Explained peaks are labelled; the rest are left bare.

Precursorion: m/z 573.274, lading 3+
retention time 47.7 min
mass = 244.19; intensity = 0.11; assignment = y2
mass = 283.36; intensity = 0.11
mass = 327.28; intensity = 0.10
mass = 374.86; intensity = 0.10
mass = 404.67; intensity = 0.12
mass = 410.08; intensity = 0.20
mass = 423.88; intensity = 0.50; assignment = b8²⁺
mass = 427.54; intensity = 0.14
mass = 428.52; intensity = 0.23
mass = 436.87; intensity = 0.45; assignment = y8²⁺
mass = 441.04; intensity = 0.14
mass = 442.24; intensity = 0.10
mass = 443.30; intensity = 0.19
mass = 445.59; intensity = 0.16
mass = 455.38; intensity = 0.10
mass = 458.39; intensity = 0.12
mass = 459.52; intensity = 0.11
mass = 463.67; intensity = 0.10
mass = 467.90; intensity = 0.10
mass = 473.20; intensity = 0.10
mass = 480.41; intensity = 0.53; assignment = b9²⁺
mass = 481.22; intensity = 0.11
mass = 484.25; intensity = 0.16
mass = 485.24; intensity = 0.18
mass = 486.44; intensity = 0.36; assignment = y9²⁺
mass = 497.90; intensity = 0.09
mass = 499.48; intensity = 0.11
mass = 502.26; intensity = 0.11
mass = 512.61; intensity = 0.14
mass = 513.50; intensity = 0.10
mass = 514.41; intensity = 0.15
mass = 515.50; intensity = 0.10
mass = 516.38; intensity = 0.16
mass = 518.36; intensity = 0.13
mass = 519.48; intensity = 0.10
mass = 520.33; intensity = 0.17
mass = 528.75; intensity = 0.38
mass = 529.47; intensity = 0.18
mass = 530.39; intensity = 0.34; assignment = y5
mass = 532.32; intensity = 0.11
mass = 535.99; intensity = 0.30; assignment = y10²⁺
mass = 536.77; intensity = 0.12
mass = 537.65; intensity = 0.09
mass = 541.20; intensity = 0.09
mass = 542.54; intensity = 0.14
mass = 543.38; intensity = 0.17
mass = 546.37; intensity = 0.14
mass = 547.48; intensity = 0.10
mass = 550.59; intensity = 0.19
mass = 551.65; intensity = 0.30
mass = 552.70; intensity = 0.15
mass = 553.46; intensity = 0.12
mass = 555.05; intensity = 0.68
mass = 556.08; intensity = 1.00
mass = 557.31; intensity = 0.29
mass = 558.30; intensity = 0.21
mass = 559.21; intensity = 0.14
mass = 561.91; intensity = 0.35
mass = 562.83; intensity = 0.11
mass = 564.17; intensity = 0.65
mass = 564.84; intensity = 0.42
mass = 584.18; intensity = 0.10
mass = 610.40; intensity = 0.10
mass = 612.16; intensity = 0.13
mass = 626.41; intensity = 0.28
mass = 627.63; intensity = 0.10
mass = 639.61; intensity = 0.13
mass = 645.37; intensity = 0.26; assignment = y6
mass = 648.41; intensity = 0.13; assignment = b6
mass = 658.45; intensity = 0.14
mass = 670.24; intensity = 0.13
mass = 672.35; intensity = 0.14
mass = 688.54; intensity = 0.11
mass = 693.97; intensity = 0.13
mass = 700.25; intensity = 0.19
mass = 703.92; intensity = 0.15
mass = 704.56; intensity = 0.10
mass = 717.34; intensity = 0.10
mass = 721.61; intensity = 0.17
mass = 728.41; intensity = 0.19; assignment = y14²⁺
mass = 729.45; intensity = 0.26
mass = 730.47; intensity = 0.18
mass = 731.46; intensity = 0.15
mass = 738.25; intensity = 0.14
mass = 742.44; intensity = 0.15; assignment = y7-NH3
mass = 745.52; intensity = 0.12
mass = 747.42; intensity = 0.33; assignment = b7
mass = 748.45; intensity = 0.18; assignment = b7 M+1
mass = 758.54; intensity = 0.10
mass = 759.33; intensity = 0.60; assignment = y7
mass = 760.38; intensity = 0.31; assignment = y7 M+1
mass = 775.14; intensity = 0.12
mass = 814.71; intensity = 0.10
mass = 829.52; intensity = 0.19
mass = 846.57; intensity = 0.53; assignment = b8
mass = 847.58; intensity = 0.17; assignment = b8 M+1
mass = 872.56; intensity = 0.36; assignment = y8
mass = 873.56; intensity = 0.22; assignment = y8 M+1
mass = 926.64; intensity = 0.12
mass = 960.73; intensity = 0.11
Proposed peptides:
* FDENAAVVINDDGNPK | very high, 99%
Intensity explained: 30%
Bond coverage: 8 of 15
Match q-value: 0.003

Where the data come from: Seven gut bacterial species were grown in YCFA medium with wheat straw fiber or fructose as single cultures, pairwise cultures and four-member consortia to test how community partners reshape each species' proteome. Cell pellets and culture supernatants were profiled by GeLC-MS/MS or fractionated shotgun proteomics. Pellets sonicated, supernatant proteins enriched with StrataClean beads; SDS-PAGE lanes cut and in-gel digested (pairwise pellets: S-Trap plus basic pH RP fractionation). C18 nanoLC 100 min gradient, CID on LTQ Orbitrap, Orbitrap Velos Pro or Orbitrap Elite. The protease used was trypsin. Fragmentation | CID. Fragment masses are of low resolution, good to about 0.5 m/z.